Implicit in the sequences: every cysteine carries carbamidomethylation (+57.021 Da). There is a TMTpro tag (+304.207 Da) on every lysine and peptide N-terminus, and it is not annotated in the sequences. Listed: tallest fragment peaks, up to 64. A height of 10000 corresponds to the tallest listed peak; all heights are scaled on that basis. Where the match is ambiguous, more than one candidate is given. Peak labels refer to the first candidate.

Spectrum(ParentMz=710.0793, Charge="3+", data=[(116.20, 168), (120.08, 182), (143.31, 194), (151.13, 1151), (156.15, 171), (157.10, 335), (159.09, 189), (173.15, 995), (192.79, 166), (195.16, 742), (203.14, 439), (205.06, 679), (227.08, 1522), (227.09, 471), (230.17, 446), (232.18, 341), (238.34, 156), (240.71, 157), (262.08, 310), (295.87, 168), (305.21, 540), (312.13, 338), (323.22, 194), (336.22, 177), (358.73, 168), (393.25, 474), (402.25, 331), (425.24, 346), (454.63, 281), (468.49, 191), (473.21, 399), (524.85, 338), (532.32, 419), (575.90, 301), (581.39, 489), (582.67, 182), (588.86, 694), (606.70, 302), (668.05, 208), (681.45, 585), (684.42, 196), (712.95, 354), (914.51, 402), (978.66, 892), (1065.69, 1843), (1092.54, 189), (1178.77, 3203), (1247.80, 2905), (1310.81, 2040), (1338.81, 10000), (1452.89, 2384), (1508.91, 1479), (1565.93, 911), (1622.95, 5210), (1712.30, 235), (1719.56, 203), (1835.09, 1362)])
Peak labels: 203.14 y2 | 978.66 b4 | 1065.69 b5 | 1178.77 b6 | 1338.81 b7 | 1508.91 b9 | 1565.93 b10 | 1622.95 b11 | 1310.81 a7 | 157.10 int GV | 205.06 int GM(ox) | 262.08 int GGM(ox) | 305.21 cleaved tag
Sequences that fit: {"KGLASLCIGGGM(ox)GVAL": "secure"}
Modifications: oxidation on M12 | Molecular formula: C80[13C]14H164N20[15N]4O26S2 | Calculated mass: 2127.2041 Da | Mass error: +5.6 ppm | Explained intensity: 56% | Bond coverage: 8 of 15 | Precursor neutral mass: 2127.216 Da | Order not fixed by the main ion series: K1-A4, I8-G9, M12-V14, A15-L16

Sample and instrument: Proteolysis was carried out with trypsin. Instrument: Orbitrap Exploris 480. Peaks come from MaxQuant's processed lists, in which most multiply charged fragments are given as 1+.